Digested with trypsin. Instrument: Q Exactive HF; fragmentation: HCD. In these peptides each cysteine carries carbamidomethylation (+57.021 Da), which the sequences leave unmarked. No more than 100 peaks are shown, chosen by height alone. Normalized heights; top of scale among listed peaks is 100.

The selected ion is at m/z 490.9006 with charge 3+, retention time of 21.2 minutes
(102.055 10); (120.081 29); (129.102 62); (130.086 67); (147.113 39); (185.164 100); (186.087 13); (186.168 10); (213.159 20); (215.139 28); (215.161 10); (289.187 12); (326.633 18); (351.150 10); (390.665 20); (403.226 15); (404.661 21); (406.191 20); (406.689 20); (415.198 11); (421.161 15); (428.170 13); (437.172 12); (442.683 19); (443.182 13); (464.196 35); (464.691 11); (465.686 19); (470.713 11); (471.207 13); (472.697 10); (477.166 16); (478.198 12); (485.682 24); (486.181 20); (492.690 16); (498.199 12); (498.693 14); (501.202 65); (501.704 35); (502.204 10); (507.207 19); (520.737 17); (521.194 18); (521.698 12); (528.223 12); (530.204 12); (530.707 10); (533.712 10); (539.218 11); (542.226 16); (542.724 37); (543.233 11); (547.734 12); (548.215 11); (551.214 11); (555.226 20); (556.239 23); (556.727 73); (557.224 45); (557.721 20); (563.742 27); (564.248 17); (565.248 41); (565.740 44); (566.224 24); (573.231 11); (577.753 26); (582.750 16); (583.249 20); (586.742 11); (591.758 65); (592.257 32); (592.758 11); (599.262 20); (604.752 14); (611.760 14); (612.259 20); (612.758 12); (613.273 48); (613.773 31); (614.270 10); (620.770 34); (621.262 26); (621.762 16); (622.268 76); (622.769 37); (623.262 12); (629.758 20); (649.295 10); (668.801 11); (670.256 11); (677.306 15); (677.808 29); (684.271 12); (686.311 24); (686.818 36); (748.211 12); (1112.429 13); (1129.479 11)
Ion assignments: nothing assigned
What it could be: unknown
Measured neutral mass: 1469.680 Da